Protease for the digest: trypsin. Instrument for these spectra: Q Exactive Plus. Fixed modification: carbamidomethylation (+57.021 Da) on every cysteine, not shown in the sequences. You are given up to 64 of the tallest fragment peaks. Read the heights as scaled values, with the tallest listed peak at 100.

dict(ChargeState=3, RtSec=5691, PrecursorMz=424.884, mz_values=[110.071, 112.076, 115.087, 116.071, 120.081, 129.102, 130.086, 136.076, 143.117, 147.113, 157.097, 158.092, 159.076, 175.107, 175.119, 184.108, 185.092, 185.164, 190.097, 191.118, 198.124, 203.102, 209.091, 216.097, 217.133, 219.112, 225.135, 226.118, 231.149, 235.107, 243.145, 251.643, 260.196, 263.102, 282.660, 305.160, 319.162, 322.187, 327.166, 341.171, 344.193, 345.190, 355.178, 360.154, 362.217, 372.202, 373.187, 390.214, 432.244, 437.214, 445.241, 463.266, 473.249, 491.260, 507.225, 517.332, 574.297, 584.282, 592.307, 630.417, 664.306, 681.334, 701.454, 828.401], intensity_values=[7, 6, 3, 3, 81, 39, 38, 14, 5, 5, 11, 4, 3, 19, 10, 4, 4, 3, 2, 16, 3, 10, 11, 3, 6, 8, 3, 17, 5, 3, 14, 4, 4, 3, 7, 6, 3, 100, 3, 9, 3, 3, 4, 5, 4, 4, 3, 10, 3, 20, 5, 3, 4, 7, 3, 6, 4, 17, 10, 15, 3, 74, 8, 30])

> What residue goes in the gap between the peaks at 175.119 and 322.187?
gap=147.068; residue=phenylalanine (F); residue mass=147.068

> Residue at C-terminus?
Arginine, R.

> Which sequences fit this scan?
- TTNKFPFDFR (confidence 99%)

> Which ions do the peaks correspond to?
120.08: F immonium; 158.09: y1-NH3; 175.11: a2; 175.12: y1; 185.09: b2-H2O; 203.10: b2; 216.10: internal-TN; 219.11: y3++; 235.11: internal-FD-CO; 243.15: internal-NK; 263.10: internal-FD; 305.16: y2-NH3; 322.19: y2; 341.17: y5++; 344.19: internal-TNK; 360.15: internal-PFD; 390.21: internal-NKF; 437.21: y3; 445.24: b4; 491.26: internal-TNKF; 507.23: internal-FPFD; 574.30: b5-H2O; 584.28: y4; 592.31: b5; 664.31: y5-NH3; 681.33: y5; 828.40: y6

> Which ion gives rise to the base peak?
m/z 322.187 is labelled y2, which refers to the last 2 residues (FR), charge 1+.